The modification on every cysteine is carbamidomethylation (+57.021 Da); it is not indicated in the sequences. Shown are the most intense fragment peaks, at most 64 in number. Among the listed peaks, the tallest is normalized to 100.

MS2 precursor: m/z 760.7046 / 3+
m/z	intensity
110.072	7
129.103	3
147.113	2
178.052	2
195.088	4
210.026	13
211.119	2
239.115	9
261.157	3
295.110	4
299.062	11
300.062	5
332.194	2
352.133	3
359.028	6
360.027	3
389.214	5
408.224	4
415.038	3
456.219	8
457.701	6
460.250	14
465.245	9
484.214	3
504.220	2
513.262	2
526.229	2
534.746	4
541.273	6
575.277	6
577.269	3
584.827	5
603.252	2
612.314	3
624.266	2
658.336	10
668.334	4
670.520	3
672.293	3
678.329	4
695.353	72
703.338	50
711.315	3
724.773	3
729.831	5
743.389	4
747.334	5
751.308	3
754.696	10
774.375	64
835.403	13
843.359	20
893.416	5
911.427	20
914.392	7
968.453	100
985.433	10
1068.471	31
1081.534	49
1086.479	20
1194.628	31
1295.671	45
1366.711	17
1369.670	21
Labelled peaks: 147.113 y1 +K, 332.194 y4 +GGA, 389.214 y5 +G, 460.250 y6 +A, 575.277 y7 +D, 703.338 y9 +GA, 774.375 y10 +A, 911.427 y11 +H, 456.219 y11 2+, 968.453 y12 +G, 1081.534 y13 +L, 541.273 y13 2+, 1194.628 y14 +L, 1295.671 y15 +T, 1366.711 y16 +A, 239.115 b2 +HT, 484.214 b5 +TGS, 672.293 b7 +ST, 843.359 b9 +GN, 914.392 b10 +A, 457.701 b10 2+, 985.433 b11 +A, 1086.479 b12 +T, 1369.670 b15 +LLG, 129.103 y1-H2O, 893.416 y11-H2O, 711.315 b8-H2O, 1068.471 b12-H2O, 534.746 b12-H2O 2+, 211.119 a2, 754.696 precursor-H2O 3+, 195.088 internal GH, 110.072 H immonium
Call: HTTGSSTGNAATLLGHAGADAGGGAK - 0.99
Mods: none
Chemical formula: C92H150N32O36
Monoisotopic mass: 2279.0890 Da
Matched intensity: 73%
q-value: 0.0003
Protein: Phospholipid/glycerol acyltransferase domain-containing protein (CHLRE_10g460350v5, A0A2K3DBU6)
Location: 266-291
Order not shown by the fragments: H1-T2, T3-S5, S6-T7, G8-N9, G18-A19, G23-A25

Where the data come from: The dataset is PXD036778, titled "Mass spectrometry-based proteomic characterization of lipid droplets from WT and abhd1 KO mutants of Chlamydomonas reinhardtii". This one is from Chlamydomonas reinhardtii. Lipid droplets were isolated from nitrogen-starved Chlamydomonas reinhardtii wild type and two abhd1 insertional knockout mutants. Label-free proteomics compares the LD protein composition between the mutants and wild type, with three replicates each. Recorded for this sample: material: isolated lipid droplets; treatment: nitrogen starvation; genotype: abhd1-1 knockout. Protease used: trypsin. Which instrument? Q Exactive HF.